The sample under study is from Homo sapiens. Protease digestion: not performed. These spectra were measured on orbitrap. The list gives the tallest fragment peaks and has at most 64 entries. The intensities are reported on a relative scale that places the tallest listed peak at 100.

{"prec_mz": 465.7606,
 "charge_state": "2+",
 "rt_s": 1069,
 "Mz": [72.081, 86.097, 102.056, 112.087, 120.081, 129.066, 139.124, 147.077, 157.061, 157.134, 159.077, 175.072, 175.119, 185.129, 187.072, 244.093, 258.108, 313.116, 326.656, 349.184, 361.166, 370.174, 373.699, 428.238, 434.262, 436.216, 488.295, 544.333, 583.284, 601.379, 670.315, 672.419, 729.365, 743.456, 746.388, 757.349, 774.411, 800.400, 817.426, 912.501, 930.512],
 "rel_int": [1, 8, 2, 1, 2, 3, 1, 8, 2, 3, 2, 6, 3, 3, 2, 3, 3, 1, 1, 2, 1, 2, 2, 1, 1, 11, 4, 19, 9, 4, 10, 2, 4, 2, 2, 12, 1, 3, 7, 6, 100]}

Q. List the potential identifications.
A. IASDVGRGR (very high, 99%)

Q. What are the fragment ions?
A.
| m/z | ion |
|---|---|
| 930.512 | prec+ |
| 544.333 | y5+ |
| 86.097 | imm. L/I |
| 817.426 | y8+ |
| 729.365 | y7-NH3+ |
| 157.134 | a2+ |
| 185.129 | b2+ |
| 800.400 | y8-NH3+ |
| 175.119 | y1+ |
| 373.699 | y7++ |
| 746.388 | y7+ |
| 72.081 | imm. V |
| 428.238 | y4-NH3+ |
| 112.087 | imm. R-NH3 |

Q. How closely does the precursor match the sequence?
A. The error is +2.5 ppm relative to the theoretical m/z of 465.7594.